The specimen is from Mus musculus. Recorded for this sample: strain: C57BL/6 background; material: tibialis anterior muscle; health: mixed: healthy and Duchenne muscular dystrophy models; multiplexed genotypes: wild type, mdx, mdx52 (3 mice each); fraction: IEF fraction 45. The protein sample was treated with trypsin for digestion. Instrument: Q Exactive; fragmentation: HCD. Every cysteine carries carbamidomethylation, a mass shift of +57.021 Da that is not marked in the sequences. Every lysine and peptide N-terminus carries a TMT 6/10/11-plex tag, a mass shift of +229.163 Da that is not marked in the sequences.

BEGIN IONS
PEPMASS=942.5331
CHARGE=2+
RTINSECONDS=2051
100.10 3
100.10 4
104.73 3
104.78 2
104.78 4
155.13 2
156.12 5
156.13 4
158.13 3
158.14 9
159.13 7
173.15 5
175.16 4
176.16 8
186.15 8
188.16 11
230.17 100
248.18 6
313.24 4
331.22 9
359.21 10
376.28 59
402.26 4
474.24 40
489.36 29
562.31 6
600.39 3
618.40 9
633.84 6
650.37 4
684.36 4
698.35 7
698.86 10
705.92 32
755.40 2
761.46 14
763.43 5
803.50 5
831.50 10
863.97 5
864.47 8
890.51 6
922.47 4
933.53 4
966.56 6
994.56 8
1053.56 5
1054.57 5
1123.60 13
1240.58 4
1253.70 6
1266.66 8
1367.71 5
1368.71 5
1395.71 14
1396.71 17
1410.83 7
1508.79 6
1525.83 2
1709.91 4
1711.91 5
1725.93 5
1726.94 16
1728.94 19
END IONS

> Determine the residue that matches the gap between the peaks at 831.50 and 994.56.
For a gap of 163.06, the match is tyrosine (Y), with residue mass 163.06.

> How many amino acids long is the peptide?
Number of residues: 9.

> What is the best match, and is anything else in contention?
1. EDKYEE[Methyl]EIK 0.90

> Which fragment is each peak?
230.17 -> whole tag, 331.22 -> a1, 359.21 -> b1, 376.28 -> y1, 474.24 -> b2, 489.36 -> y2, 562.31 -> b5 2+, 600.39 -> y3-H2O, 618.40 -> y3, 633.84 -> b6 2+, 650.37 -> KYE internal, 698.35 -> b7 2+, 698.86 -> b7 2+ isotope, 705.92 -> y7 2+, 761.46 -> y4, 763.43 -> y8 2+, 803.50 -> a3, 831.50 -> b3, 890.51 -> y5, 933.53 -> precursor-H2O 2+, 966.56 -> a4, 994.56 -> b4, 1053.56 -> y6, 1054.57 -> y6 isotope, 1123.60 -> b5, 1266.66 -> b6, 1367.71 -> a7, 1368.71 -> a7 isotope, 1395.71 -> b7, 1396.71 -> b7 isotope, 1410.83 -> y7, 1508.79 -> b8

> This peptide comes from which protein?
Tropomyosin beta chain (Tpm2, P58774), residues 218 to 226 (not unique: other genes encoding it, 4).

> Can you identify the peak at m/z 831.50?
m/z 831.50 is b3: the first 3 residues (EDK), charge 1+.